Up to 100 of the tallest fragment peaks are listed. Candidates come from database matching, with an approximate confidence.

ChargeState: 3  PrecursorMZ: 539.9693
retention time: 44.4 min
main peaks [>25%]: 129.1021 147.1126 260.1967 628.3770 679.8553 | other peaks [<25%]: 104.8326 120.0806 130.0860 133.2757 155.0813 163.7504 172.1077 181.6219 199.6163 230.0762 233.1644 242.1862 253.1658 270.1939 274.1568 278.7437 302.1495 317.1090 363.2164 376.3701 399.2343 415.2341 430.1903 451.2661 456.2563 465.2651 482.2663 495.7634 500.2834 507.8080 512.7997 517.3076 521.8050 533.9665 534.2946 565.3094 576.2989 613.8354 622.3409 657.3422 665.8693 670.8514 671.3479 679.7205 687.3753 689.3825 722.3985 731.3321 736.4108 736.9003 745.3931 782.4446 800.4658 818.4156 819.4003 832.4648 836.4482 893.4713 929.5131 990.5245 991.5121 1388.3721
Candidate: LRETKPGFLSNDLK
Confidence: 99%
Other contenders: n/a
Modifications: none
Calculated monoisotopic mass: 1616.8886 Da
Error: -1.6 ppm
Intensity explained: 79%
Cleavages seen: 11 of 13
Measured neutral mass: 1616.886 Da
Order taken from the database: L1-R2, S10-N11
Annotated peaks: {"147.1126": "y1", "260.1967": "y2", "576.2989": "y5", "689.3825": "y6", "836.4482": "y7", "893.4713": "y8", "990.5245": "y9", "495.7634": "y9++", "270.1939": "b2", "399.2343": "b3", "500.2834": "b4", "628.3770": "b5", "363.2164": "b6++", "782.4446": "b7", "929.5131": "b8", "465.2651": "b8++", "521.8050": "b9++", "622.3409": "b11++", "679.8553": "b12++", "129.1021": "y1-H2O", "130.0860": "y1-NH3", "242.1862": "y2-H2O", "253.1658": "b2-NH3", "482.2663": "b4-H2O", "456.2563": "b8-H2O++", "512.7997": "b9-H2O++", "613.8354": "b11-NH3++", "670.8514": "b12-H2O++", "671.3479": "b12-NH3++", "533.9665": "p-H2O+++", "534.2946": "p-NH3+++", "155.0813": "int PG", "230.0762": "int ND", "302.1495": "int PGF", "317.1090": "int SND", "415.2341": "int PGFL", "430.1903": "int LSND", "120.0806": "imm. F"}

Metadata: The sample was taken from Arabidopsis thaliana. The digestion used trypsin. Spectra were acquired by HCD fragmentation; the instrument was Orbitrap Fusion.